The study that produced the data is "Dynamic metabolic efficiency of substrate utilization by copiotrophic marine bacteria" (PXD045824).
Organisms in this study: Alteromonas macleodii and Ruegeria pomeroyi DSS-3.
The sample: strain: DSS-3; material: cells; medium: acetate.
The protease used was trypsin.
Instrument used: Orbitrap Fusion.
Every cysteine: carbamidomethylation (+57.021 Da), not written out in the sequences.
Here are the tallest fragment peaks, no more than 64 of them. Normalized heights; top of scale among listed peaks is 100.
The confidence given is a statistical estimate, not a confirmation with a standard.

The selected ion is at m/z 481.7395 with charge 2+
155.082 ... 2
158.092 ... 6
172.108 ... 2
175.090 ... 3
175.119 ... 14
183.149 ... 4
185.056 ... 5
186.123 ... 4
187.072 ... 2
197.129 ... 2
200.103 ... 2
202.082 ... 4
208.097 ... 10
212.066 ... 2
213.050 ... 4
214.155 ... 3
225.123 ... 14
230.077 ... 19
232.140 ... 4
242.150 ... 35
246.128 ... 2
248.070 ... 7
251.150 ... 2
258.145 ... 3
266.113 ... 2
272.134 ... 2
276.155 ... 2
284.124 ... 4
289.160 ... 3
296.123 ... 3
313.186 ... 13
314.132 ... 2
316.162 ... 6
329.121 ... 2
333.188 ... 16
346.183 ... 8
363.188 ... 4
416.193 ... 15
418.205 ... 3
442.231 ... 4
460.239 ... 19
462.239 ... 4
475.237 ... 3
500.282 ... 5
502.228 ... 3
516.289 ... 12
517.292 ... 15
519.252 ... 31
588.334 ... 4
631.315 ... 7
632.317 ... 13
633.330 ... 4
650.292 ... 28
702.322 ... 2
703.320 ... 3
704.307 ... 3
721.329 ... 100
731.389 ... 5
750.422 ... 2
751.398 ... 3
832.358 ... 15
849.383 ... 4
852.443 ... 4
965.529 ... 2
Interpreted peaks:
| m/z | ion |
|---|---|
| 175.119 | y1 +R |
| 232.140 | y2 +G |
| 333.188 | y3 +T |
| 519.252 | y5 +GE |
| 650.292 | y6 +M |
| 721.329 | y7 +A |
| 849.383 | y8 +Q |
| 242.150 | b2 +LQ |
| 313.186 | b3 +A |
| 158.092 | y1-17 |
| 316.162 | y3-17 |
| 502.228 | y5-17 |
| 703.320 | y7-18 |
| 704.307 | y7-17 |
| 832.358 | y8-17 |
| 416.193 | y8-18^2+ |
| 225.123 | b2-17 |
| 214.155 | a2 |
| 172.108 | QA-28 internal |
| 187.072 | GE internal |
| 200.103 | QA internal |
Top candidate: LQAMGETGR (0.99)
Mods: none; Precursor error: -0.7 ppm; Share of listed intensity explained: 59%; Bond coverage: 7 of 8; Order not shown by the fragments: G5-E6
Probable second peptide in the scan: KVSCLTYKPSEK (3+), giving y2 276.155, y3 363.188, y4 460.239, b4 475.237, y5 588.334, y6 751.398, y7 852.443, y8 965.529